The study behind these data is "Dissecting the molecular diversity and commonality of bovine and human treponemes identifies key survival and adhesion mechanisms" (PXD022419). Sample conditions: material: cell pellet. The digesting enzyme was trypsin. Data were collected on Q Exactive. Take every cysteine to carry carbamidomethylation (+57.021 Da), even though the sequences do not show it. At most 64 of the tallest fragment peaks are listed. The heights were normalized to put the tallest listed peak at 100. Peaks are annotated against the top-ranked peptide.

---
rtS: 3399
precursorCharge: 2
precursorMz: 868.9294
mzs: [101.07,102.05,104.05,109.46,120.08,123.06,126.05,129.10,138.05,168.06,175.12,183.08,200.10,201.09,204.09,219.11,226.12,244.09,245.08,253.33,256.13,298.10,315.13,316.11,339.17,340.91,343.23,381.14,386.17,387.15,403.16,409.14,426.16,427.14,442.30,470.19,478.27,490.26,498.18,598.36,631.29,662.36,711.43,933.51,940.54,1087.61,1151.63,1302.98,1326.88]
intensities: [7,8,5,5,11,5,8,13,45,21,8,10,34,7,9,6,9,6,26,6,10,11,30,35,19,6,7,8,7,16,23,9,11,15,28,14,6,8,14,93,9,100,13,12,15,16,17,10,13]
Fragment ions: 478.27: y4; 662.36: y6 +PS; 933.51: y9 +SAL; 1151.63: y11 +FA; 200.10: b2 +AQ; 315.13: b3 +D; 129.10: y1-18; 343.23: y3-64; 598.36: y6-64; 940.54: y10-64; 183.08: b2-17; 298.10: b3-17; 426.16: b4-18; 427.14: b4-17; 498.18: b5-17; 256.13: internal-PSA; 316.11: internal-DEA; 387.15: internal-DEAA; 403.16: internal-PSAM(ox); 101.07: immonium Q; 102.05: immonium E; 104.05: immonium M; 120.08: immonium F
ID: AQDEAAFASALPSAM(ox)LK - 90%
Modifications: oxidation on M15; Molecular formula: C75H121N19O26S; Theoretical neutral mass: 1735.8451 Da; Mass error: -0.5 ppm; Matched intensity: 61%; Cleavages seen: 6 of 16; Protein match: P83100 family protein (HMPREF9195_00864, A0AA87NV34); Measured neutral mass: 1735.844 Da